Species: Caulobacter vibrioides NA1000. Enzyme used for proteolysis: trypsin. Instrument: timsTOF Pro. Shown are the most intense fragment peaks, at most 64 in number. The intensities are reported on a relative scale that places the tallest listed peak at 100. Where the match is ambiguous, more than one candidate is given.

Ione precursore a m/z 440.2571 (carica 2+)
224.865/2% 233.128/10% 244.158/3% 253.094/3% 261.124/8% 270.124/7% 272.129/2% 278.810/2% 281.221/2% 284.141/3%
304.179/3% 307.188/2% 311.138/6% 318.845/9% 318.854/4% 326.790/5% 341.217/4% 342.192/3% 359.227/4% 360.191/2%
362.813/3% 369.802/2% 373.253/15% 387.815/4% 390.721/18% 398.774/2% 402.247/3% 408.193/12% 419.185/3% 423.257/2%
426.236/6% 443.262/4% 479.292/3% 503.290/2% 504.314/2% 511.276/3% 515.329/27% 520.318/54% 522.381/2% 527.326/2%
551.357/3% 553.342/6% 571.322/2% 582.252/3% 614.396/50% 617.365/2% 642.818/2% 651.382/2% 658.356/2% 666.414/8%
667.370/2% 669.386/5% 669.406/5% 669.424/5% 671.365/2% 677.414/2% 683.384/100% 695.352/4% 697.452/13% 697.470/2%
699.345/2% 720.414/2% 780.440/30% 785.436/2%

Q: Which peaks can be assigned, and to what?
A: 373.25 y3 +VVR, 520.32 y4 +F, 683.38 y5 +Y, 342.19 y5(2+), 780.44 y6 +P, 390.72 y6(2+), 360.19 b3 +VPY, 503.29 y4-NH3, 233.13 internal PY-CO, 261.12 internal PY, 311.14 internal YF

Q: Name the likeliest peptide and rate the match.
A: {"VPYFVVR": "highly likely"}